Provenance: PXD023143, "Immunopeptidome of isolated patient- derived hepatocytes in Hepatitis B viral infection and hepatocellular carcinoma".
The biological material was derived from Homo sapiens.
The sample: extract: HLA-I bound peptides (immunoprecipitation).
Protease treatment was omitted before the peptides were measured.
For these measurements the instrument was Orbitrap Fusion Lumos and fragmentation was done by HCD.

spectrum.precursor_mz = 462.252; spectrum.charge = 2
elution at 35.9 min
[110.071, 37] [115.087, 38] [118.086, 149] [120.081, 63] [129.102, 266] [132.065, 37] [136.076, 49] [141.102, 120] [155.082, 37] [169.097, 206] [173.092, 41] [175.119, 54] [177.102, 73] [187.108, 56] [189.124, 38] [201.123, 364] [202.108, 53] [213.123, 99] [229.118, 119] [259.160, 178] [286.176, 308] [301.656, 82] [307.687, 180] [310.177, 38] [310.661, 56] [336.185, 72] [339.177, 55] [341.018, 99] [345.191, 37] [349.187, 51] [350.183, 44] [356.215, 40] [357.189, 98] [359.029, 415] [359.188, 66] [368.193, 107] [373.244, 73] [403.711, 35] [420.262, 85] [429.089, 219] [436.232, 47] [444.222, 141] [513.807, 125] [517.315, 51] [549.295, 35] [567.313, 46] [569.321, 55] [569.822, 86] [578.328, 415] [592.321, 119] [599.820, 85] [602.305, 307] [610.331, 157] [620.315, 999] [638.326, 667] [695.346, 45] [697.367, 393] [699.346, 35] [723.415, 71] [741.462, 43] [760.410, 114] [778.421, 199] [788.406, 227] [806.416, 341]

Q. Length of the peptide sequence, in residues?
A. A total of 9 residues.

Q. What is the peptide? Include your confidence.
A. EARPPSPAV
Reliability: 0.99

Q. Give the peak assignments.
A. 118.086 (y1) | 189.124 (y2) | 286.176 (y3) | 567.313 (y6) | 723.415 (y7) | 357.189 (b3) | 638.326 (b6) | 368.193 (b7++) | 806.416 (b8) | 403.711 (b8++) | 339.177 (b3-H2O) | 436.232 (b4-H2O) | 620.315 (b6-H2O) | 310.661 (b6-H2O++) | 359.188 (b7-H2O++) | 788.406 (b8-H2O) | 173.092 (a2) | 610.331 (a6) | 778.421 (a8)

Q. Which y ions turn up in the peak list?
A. y1, y2, y3, y6 and y7.